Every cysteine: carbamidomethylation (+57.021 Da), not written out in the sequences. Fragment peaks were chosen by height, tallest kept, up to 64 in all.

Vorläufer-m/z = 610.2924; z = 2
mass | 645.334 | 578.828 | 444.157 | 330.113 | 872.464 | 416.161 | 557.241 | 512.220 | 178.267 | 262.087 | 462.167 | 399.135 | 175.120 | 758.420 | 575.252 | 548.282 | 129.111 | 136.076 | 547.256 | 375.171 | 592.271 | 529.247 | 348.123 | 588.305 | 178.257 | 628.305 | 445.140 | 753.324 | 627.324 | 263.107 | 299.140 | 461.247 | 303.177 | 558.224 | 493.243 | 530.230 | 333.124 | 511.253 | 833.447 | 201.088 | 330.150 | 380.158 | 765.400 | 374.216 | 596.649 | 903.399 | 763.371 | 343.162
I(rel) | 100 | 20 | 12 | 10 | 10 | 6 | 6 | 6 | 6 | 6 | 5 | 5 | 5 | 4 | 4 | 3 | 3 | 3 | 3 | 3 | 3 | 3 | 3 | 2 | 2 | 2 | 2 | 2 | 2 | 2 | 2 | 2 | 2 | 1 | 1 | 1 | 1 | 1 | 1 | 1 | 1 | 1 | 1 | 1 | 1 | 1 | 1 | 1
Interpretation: EAM[+15.9949]NIPSSAQR (99%)
Molecular formula: C48H82N16O19S
Monoisotopic mass: 1218.5663 Da
Mass error: +3.2 ppm
Explained intensity: 71%
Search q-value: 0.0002
Protein: RNA polymerase sigma-54 factor (RHE_PD00218, Q8KLB3)
Residues the ladder does not order: E1-A2
Annotation: y1 at 175.12, y2 at 303.18, y3 at 374.22, y4 at 461.25, y5 at 548.28, y6 at 645.33, y7 at 758.42, y8 at 872.46, b2 at 201.09, b3 at 348.12, b4 at 462.17, b5 at 575.25, y6-H2O at 627.32, y6-NH3 at 628.31, b3-H2O at 330.11, b4-H2O at 444.16, b4-NH3 at 445.14, b5-CH4SO at 511.25, b5-H2O at 557.24, b5-NH3 at 558.22, a5 at 547.26, int M[+15.9949]N at 262.09, int AM[+15.9949]N at 333.12, int PSSA at 343.16, int M[+15.9949]NI at 375.17

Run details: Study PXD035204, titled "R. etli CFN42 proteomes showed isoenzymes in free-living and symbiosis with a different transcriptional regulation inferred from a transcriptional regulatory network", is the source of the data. Source species: Rhizobium etli CFN 42. Conditions of this sample: strain: CFN42; material: bacteroids from root nodules; setting: symbiosis with Phaseolus vulgaris; time: 18 days post-inoculation. The protease here was trypsin. Fragmentation by HCD; spectra measured on LTQ.